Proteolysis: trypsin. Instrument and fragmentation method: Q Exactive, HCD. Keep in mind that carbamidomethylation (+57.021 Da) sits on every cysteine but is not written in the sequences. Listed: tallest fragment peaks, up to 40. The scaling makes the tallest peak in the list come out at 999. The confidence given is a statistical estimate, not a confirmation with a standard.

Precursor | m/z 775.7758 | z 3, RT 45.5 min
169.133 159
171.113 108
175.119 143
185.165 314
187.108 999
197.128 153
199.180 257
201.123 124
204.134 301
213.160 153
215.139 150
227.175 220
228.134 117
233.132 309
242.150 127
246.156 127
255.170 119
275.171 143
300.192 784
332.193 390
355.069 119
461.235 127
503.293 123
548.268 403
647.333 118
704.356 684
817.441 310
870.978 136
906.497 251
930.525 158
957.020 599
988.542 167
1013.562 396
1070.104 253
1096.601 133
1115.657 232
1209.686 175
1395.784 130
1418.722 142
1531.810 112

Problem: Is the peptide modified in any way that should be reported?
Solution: No, none to report.

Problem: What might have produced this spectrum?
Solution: SVLLTAEELRSPVILGVSEGAGK [confident]

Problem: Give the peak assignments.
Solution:
internal PV-CO 169.13
internal LG 171.11
internal VL-CO 185.17
b2+ 187.11
internal PV 197.13
internal LL-CO 199.18
y2+ 204.13
internal VL 213.16
internal LT 215.14
internal LL 227.18
y3+ 275.17
b3+ 300.19
y4+ 332.19
y5+ 461.24
y6+ 548.27
y7+ 647.33
y8+ 704.36
y9+ 817.44
y17++ 870.98
y18++ 906.50
y10+ 930.53
y19++ 957.02
y20++ 1013.56
y21++ 1070.10
b13+ 1395.78

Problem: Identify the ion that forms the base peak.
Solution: The annotation at m/z 187.108 is b2+, which stands for the first 2 residues (SV), charge 1+.